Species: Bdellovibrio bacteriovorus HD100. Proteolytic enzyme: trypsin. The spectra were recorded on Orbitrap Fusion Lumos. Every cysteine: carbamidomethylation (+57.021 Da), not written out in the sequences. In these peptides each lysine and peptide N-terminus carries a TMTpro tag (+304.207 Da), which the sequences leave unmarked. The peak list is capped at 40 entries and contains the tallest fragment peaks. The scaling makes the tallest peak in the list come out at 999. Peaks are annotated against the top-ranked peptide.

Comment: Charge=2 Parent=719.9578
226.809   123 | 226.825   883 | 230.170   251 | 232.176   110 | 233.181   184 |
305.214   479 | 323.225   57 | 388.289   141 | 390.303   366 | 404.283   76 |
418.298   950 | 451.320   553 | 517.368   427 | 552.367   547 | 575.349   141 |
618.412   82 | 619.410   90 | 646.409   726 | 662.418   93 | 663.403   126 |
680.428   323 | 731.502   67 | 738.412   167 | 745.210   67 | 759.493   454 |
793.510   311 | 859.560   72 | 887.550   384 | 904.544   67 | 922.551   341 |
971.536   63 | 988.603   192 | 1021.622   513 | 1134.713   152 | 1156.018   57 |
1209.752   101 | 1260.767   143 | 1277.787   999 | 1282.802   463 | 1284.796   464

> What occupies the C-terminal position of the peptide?
Residue: lysine (K).

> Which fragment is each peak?
- 305.214: intact tag
- 390.303: a1
- 418.298: b1
- 451.320: y1
- 517.368: b2
- 552.367: y2
- 618.412: a3
- 646.409: b3
- 662.418: y3-18
- 663.403: y3-17
- 680.428: y3
- 731.502: a4
- 759.493: b4
- 793.510: y4
- 859.560: a5
- 887.550: b5
- 904.544: y5-18
- 922.551: y5
- 988.603: b6
- 1021.622: y6

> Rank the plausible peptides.
IVELQTK
Confidence: almost certain, 99%

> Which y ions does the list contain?
y1, y2, y3, y4, y5 and y6.

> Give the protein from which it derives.
histidine kinase (Bd3428, Q6MHV6), residues 484 to 490.

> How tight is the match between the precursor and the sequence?
Referenced to the computed m/z of 719.9599, the error is -2.9 ppm.